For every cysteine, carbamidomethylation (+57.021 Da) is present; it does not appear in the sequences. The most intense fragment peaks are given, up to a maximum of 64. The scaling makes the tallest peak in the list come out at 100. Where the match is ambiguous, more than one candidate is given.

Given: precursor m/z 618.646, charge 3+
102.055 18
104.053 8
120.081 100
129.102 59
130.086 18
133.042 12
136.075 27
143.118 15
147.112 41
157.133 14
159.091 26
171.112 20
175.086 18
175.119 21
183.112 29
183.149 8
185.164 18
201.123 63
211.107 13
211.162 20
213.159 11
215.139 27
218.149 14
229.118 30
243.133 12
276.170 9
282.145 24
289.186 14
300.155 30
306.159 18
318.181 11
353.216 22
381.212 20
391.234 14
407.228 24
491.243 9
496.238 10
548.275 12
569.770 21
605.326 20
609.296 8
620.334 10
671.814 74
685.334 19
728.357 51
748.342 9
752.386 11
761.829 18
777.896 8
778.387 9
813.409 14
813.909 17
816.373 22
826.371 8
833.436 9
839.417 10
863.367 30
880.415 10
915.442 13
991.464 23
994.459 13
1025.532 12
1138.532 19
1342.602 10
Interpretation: EVAVIGFFKDQESDAAK (almost certain, 99%)
PTMs: none | Molecular formula: C83H128N20O28 | Monoisotopic mass: 1852.9207 Da | Share of listed intensity explained: 61% | Backbone bonds with an ion: 12 of 16 | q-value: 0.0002 | Source protein: Protein disulfide-isomerase (LOC116295368, A0A6P8I2E5) | Neutral mass: 1852.916 Da | Order not shown by the fragments: E1-V2, G6-F7, Q11-E12, S13-D14
Assigned peaks:
102.055 18 a1
104.053 8 unassigned
120.081 100 Imm-F
129.102 59 y1-H2O
130.086 18 y1-NH3
133.042 12 unassigned
136.075 27 unassigned
143.118 15 internal VA-CO
147.112 41 y1
157.133 14 unassigned
159.091 26 unassigned
171.112 20 internal VA
175.086 18 unassigned
175.119 21 unassigned
183.112 29 unassigned
183.149 8 unassigned
185.164 18 internal VI-CO
201.123 63 a2
211.107 13 b2-H2O
211.162 20 unassigned
213.159 11 internal VI
215.139 27 unassigned
218.149 14 y2
229.118 30 b2
243.133 12 unassigned
276.170 9 internal FK
282.145 24 b3-H2O
289.186 14 y3
300.155 30 b3
306.159 18 unassigned
318.181 11 internal IGF
353.216 22 unassigned
381.212 20 b4-H2O
391.234 14 unassigned
407.228 24 unassigned
491.243 9 y5
496.238 10 y9 2+
548.275 12 unassigned
569.770 21 y10 2+
605.326 20 unassigned
609.296 8 unassigned
620.334 10 unassigned
671.814 74 y12 2+
685.334 19 unassigned
728.357 51 y13 2+
748.342 9 y7
752.386 11 unassigned
761.829 18 unassigned
777.896 8 y14 2+
778.387 9 unassigned
813.409 14 y15 2+
813.909 17 y15 2+ 13C
816.373 22 unassigned
826.371 8 unassigned
833.436 9 unassigned
839.417 10 unassigned
863.367 30 y8
880.415 10 unassigned
915.442 13 unassigned
991.464 23 y9
994.459 13 unassigned
1025.532 12 unassigned
1138.532 19 y10
1342.602 10 unassigned

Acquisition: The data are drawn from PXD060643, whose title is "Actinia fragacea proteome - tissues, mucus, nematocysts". Organism of origin: Actinia fragacea. Conditions of this sample: material: nematocysts; extract: SDT buffer protein extract, trypsin digest. Digestion protease: trypsin. The mass spectrometer was Q Exactive HF.